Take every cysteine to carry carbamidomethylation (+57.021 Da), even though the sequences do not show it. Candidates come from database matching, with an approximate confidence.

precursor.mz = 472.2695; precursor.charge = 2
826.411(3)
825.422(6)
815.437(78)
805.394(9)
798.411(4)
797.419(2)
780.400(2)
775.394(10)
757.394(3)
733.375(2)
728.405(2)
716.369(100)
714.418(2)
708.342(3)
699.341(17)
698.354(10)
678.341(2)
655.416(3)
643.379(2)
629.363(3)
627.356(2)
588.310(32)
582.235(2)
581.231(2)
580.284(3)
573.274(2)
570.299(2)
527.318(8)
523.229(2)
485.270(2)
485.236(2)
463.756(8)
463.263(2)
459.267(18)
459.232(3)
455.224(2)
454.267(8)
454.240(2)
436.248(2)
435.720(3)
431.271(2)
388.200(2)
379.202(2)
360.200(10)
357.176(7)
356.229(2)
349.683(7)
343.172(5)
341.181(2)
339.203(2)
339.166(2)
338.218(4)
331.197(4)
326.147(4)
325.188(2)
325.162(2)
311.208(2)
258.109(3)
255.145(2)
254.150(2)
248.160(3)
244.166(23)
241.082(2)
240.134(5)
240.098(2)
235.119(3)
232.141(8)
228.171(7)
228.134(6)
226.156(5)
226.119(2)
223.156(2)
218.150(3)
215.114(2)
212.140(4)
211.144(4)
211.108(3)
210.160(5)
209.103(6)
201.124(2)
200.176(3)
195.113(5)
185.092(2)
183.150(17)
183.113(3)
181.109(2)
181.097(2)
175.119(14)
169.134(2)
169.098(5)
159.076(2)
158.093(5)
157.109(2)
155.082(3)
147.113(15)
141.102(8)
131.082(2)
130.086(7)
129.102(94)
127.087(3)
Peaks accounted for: 175.119: y1+; 232.141: y2+; 360.200: y3+; 459.267: y4+; 588.310: y5+; 716.369: y6+; 815.437: y7+; 228.171: b2+; 356.229: b3+; 485.270: b4+; 157.109: y1-H2O+; 158.093: y1-NH3+; 215.114: y2-NH3+; 343.172: y3-NH3+; 570.299: y5-H2O+; 698.354: y6-H2O+; 699.341: y6-NH3+; 349.683: y6-H2O++; 798.411: y7-NH3+; 210.160: b2-H2O+; 211.144: b2-NH3+; 338.218: b3-H2O+; 339.203: b3-NH3+; 200.176: a2+; 463.263: precursor-H2O++; 463.756: precursor-NH3++; 228.134: internal-VQ; 240.098: internal-QE-H2O; 258.109: internal-QE; 339.166: internal-VQE-H2O; 357.176: internal-VQE; 485.236: internal-QEVQ
Assignment: KVQEVQGR
Confidence: 0.99
Close rivals: none found
Mods: none; Formula: C39H70N14O13; Calculated mass: 942.5247 Da; Precursor mass error: -0.2 ppm; Matched intensity: 51%; Source protein: Titin (TTN, Q8WZ42)

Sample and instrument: Source organism: Homo sapiens. Experimental condition: clinical group: histologically normal; time: fetal; material: heart; extract: basic reversed-phase peptide fractionation; method: basic reversed-phase fractionation, LTQ Orbitrap Elite; fraction: 15. Digest: trypsin. Fragmentation technique: HCD.